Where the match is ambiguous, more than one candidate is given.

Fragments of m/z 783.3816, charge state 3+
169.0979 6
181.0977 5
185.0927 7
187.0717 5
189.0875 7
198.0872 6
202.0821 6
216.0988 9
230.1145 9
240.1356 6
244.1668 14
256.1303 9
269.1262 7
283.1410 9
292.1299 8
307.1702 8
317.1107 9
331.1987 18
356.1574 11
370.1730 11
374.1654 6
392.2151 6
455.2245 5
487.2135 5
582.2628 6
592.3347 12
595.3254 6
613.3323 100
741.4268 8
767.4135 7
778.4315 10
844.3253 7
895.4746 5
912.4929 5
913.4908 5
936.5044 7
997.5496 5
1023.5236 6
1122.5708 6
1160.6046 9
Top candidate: unidentified
Precursor neutral mass: 2347.123 Da

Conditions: Proteins were subjected to digestion with trypsin. MS2 spectra: HCD, acquired on Q Exactive HF.